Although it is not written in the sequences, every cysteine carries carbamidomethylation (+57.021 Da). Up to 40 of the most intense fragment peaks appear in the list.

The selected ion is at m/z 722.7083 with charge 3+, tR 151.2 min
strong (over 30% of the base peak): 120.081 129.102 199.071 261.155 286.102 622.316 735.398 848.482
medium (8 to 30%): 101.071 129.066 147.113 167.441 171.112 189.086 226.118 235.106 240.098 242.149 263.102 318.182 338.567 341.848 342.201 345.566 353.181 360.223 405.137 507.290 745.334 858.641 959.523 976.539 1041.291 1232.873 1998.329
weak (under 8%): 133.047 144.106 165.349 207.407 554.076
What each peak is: y1 +K at 147.113 | y2 +N at 261.155 | y3 +V at 360.223 | y4 +F at 507.290 | y5 +D at 622.316 | y6 +I at 735.398 | y7 +L at 848.482 | y8 +Q at 976.539 | b8 at 745.334 | y1-H2O at 129.102 | y8-NH3 at 959.523 | b2-H2O at 199.071 | b3-H2O at 286.102 | a2 at 189.086 | int. DF-CO at 235.106 | int. LQ at 242.149 | int. DF at 263.102 | int. GFL at 318.182 | int. LID at 342.201 | imm Q at 101.071 | imm F at 120.081
Best candidate: DTSPTSGVGFLQQLIDFVNK
Probability: 0.90
Mods: none; Theoretical neutral mass: 2165.1004 Da; Error: +1.2 ppm; Neutral mass: 2165.103 Da; Residues the ladder does not order: D1-V8, G9-Q12

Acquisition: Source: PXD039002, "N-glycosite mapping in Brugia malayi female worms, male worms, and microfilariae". Organism of origin: Brugia malayi. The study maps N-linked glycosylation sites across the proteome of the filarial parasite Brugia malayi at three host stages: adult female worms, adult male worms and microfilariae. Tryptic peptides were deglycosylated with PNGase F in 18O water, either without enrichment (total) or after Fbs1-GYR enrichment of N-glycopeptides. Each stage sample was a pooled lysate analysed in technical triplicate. The sample: material: whole worms; time: adult female; treatment: PNGase F deglycosylation in 18O water; extract: total tryptic peptides (no enrichment). The proteins had been digested by trypsin. The mass spectrometer used was Q Exactive, with HCD as the fragmentation method.